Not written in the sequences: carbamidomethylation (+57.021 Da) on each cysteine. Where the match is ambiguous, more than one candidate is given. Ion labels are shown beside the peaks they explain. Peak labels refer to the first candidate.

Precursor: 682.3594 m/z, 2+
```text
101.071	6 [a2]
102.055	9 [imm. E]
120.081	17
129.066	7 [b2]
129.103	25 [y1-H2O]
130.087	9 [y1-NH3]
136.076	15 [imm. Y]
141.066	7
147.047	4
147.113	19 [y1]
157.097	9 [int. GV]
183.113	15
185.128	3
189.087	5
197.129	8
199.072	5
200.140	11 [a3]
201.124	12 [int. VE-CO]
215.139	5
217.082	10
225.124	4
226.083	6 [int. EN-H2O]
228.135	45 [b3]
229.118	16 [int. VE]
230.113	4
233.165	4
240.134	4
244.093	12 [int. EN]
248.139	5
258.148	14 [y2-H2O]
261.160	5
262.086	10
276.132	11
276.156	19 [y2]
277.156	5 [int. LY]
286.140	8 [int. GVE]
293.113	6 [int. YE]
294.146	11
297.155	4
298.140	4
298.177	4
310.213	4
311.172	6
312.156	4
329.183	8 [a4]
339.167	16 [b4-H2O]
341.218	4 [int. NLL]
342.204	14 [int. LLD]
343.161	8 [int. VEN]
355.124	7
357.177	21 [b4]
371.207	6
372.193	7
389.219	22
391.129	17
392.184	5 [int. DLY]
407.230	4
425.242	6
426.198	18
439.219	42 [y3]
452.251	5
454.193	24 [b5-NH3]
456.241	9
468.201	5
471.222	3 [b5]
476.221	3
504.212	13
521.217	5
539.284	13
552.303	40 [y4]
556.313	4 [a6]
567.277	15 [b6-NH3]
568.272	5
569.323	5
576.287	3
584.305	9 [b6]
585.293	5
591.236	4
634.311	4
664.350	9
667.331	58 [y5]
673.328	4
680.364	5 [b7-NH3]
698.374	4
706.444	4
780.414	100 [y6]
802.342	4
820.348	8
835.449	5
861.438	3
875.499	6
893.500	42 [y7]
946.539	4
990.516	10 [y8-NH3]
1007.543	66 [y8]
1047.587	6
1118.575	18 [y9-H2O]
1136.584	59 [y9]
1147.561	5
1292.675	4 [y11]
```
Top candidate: AGVENLLDLYEK, probability 99%
Mods: none | Calculated mass: 1362.7031 Da | Precursor error: +0.8 ppm | Cleavages seen: 11 of 11 | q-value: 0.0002 | Residues the ladder does not order: none

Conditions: The sample derives from Vibrio cholerae O1 biovar El Tor str. N16961. Conditions of this sample: strain: N16961; material: membrane fraction; fraction: gel band 10. Protein digestion was performed with trypsin. These spectra were measured on Orbitrap Fusion Lumos.